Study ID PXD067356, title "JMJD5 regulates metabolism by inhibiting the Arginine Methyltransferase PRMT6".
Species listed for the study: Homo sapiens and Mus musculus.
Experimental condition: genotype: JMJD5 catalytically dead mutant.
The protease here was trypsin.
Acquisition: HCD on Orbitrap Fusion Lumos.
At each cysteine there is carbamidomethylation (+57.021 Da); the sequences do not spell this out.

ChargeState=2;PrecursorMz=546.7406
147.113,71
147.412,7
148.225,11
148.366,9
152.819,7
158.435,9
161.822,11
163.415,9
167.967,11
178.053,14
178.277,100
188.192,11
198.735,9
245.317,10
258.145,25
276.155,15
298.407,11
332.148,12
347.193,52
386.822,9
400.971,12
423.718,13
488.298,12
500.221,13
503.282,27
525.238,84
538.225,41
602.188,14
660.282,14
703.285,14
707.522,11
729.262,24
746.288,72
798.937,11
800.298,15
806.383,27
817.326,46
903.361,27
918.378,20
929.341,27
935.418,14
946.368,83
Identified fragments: 147.113 y1 +K | 276.155 y2 +E | 347.193 y3 +A | 806.383 y7 | 935.418 y8 +E | 500.221 b4 | 746.288 b6 +MD | 817.326 b7 +A | 946.368 b8 +E | 258.145 y2-H2O | 729.262 b6-NH3 | 800.298 b7-NH3 | 929.341 b8-NH3 | 918.378 a8 | 538.225 p-NH3++
ID: (+43.01)-NEGRMDAEK (probable, 90%)
PTMs: carbamylation on the N-terminus
Formula: C41H69N15O18S
Precursor mass error: +0.1 ppm
Explained intensity: 53%
Cleavages seen: 6 of 8
From protein: Zinc finger protein 638 (ZNF638, Q14966)
Residues: 1334-1342
Taxon: Homo sapiens